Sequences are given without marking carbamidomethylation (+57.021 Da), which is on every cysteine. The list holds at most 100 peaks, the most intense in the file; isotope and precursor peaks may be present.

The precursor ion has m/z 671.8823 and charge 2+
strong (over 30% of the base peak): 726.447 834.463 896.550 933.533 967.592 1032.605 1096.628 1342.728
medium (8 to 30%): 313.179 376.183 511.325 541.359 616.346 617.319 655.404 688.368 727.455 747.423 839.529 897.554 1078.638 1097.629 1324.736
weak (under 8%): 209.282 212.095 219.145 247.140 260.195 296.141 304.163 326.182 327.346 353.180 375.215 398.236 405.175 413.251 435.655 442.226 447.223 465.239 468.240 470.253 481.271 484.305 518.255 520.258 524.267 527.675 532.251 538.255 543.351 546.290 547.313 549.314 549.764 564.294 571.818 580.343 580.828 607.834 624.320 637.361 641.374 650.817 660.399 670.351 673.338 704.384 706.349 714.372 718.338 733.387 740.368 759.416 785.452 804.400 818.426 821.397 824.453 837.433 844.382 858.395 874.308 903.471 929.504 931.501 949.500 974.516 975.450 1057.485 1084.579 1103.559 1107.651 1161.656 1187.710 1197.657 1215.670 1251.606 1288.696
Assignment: FVEAGLANPALLK - almost certain
Modifications: none | Precursor error: -11.6 ppm | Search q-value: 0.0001 | Protein's organism: Periconia digitata | Residues whose order the peaks leave open: F1-V2, P9-L11, L12-K13
Matched peaks: 219.15: a2; 247.14: b2; 260.20: y2; 376.18: b3; 447.22: b4; 484.31: y10++; 541.36: y5; 617.32: b6; 655.40: y6; 688.37: b7; 726.45: y7; 727.46: y7 isotope; 839.53: y8; 896.55: y9; 897.55: y9 isotope; 967.59: y10; 1078.64: y11-H2O; 1096.63: y11; 1097.63: y11 isotope

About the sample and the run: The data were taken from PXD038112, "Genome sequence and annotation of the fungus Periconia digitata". The biological material was derived from Periconia digitata. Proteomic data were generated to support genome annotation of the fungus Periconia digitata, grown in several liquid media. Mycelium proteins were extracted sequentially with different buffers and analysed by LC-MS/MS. The sample: strain: Y3 (CNCM I-4278); material: mycelium. Enzyme: trypsin. The instrument in this experiment was timsTOF Pro.